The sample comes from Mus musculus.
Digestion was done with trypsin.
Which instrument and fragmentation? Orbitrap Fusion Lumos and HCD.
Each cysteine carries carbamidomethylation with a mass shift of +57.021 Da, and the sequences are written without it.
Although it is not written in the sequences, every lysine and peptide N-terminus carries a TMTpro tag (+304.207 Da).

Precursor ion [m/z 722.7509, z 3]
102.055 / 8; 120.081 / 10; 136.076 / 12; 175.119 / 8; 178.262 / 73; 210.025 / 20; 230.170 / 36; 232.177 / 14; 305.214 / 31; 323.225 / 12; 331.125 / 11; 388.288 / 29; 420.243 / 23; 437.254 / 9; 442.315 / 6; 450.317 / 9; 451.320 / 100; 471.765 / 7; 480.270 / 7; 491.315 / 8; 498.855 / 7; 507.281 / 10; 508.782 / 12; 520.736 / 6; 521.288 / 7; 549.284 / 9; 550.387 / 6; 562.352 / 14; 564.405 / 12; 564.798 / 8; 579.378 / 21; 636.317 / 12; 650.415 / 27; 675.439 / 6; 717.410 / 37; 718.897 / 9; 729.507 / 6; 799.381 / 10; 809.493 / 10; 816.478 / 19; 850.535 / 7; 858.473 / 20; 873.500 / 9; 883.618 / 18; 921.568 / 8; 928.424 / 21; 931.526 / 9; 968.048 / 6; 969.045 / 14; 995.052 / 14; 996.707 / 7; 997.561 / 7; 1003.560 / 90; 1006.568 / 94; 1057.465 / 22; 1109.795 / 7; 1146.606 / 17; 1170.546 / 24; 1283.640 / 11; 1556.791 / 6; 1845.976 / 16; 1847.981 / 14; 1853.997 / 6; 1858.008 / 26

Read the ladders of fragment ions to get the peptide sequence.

The precursor's neutral mass is 2165.231 Da, given m/z 722.7509 and charge 3+.

Series: y; read from: C-terminus; start: water plus a proton (19.018):
y1 451.320: +432.302 = K(+304.21)
y2 883.618: +432.298 = K(+304.21)
y3 996.707: +113.089 = L/I
y4 1109.795: +113.088 = L/I
Gap from the last y ion to MH+: 1056.44 = residues left unassigned

The b-ion series, read from the N-terminus, with a start of 1.007 (one proton):
b1 420.243: +419.236 = D with the terminal +304.21
b2 549.284: +129.041 = E
b3 636.317: +87.033 = S
b4 799.381: +163.064 = Y
b5 928.424: +129.043 = E
b6 1057.465: +129.041 = E
b7 1170.546: +113.081 = L/I
b8 1283.640: +113.094 = L/I
From the last b ion up to MH+ less water: 864.59 = perhaps K(+304.21) + K(+304.21)

The spectrum is assigned to DESYEELLKK, calculated mass 2165.240 Da. The ladders do not distinguish L from I.

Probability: 90%
What each peak is: 102.055 -> imm(E); 136.076 -> imm(Y); 305.214 -> tag ion; 420.243 -> b1; 442.315 -> y2++; 451.320 -> y1; 498.855 -> y3++; 521.288 -> a2; 549.284 -> b2; 636.317 -> b3; 675.439 -> y6-H2O++; 799.381 -> b4; 809.493 -> y8++; 858.473 -> b9++; 883.618 -> y2; 928.424 -> b5; 996.707 -> y3; 1057.465 -> b6; 1109.795 -> y4; 1170.546 -> b7; 1283.640 -> b8